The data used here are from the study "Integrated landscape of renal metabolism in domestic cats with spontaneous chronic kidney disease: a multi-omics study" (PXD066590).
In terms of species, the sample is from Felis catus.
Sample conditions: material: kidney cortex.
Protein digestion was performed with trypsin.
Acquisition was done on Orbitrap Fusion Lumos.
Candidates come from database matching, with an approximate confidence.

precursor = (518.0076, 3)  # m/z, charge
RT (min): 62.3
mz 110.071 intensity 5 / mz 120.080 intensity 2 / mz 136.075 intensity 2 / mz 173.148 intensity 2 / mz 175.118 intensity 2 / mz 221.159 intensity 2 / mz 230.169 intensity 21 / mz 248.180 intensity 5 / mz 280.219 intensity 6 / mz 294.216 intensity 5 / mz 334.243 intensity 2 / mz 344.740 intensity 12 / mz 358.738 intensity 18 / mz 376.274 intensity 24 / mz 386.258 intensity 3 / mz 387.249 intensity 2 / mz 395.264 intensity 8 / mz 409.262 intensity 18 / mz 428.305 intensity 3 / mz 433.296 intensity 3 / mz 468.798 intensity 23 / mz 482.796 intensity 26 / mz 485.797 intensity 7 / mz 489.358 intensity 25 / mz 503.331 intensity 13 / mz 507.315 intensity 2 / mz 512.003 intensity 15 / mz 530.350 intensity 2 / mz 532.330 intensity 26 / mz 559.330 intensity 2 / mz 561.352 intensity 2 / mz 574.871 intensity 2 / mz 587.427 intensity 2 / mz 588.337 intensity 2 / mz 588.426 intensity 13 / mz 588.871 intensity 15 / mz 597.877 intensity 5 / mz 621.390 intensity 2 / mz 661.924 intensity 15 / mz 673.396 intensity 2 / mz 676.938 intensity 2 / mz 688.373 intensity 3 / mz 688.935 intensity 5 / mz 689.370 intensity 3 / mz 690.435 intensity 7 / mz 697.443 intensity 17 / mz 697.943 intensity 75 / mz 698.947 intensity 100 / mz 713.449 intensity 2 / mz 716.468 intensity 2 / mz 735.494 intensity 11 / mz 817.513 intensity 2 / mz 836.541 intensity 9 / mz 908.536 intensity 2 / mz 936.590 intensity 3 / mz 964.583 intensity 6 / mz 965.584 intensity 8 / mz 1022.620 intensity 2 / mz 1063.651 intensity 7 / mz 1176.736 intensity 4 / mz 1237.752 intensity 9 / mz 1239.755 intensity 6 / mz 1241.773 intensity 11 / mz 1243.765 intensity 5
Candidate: (+229.16)-K(+229.16)ETFVLK(+229.16), probability 99%
Mods: a TMT 6/10/11-plex tag on the N-terminus, a TMT 6/10/11-plex tag on K1 and a TMT 6/10/11-plex tag on K7
Elemental formula: C65[13C]12H129N12[15N]3O17
Precursor error: +0.3 ppm
Intensity explained: 40%
Bond coverage: 6 of 6
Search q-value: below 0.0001
Protein match: Rho GDP dissociation inhibitor beta (ARHGDIB, A0ABI7ZW65)
Residues: 134-140
Neutral mass: 1551.001 Da
Stretches of unproven order: none
What each peak is:
* 482.796 = b(4)²⁺
* 532.330 = b(5)²⁺
* 489.358 = y(2)
* 376.274 = y(1)
* 230.169 = whole tag
* 358.738 = b(2)²⁺
* 409.262 = b(3)²⁺
* 512.003 = precursor-H2O³⁺
* 588.871 = b(6)²⁺
* 588.426 = y(3)
* 735.494 = y(4)
* 836.541 = y(5)
* 965.584 = y(6)
* 1063.651 = b(5)
* 964.583 = b(4)
* 294.216 = b(1)²⁺
* 1176.736 = b(6)
* 936.590 = a(4)
* 587.427 = b(1)
* 120.080 = immonium F
* 817.513 = b(3)
* 716.468 = b(2)